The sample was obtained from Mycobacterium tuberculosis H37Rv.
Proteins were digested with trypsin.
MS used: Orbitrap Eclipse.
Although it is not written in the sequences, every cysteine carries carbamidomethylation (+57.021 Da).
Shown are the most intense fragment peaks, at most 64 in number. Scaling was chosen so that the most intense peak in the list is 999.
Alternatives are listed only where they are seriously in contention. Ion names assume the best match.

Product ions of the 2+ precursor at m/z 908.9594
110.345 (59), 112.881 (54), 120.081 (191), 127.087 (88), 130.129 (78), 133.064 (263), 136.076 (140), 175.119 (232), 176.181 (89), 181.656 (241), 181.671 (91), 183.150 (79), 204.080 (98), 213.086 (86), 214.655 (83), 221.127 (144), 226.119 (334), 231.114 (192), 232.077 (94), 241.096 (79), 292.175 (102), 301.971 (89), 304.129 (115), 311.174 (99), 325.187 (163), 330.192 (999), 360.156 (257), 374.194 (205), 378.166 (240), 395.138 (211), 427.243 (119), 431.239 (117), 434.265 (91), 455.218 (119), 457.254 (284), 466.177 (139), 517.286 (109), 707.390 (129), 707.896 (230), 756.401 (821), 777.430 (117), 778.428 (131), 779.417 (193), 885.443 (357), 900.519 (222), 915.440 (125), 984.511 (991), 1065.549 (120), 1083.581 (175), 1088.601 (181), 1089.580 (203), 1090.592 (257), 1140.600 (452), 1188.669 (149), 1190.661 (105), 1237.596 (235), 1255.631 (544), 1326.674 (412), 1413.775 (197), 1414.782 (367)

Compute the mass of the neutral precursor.
1815.904 Da, found by subtracting 1.00728 from the m/z and multiplying the difference by 2.

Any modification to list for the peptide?
No, there is none to report.

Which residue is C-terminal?
Arginine, written R.

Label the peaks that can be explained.
120.081,Imm-F
175.119,y1
221.127,a2
231.114,b2-18
360.156,b3-18
378.166,b3
431.239,y3
756.401,y6
885.443,y7
984.511,y8
1083.581,y9
1140.600,y10
1255.631,y11
1326.674,y12

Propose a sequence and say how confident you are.
FTELADGVVEPVEQQR (confidence 0.99)

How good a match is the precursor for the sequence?
Error in ppm: +2.2 (calculated m/z 908.9574).

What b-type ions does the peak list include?
b3.

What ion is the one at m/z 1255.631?
The ion y11 gives the peak at m/z 1255.631; it corresponds to the last 11 residues (DGVVEPVEQQR), charge 1+.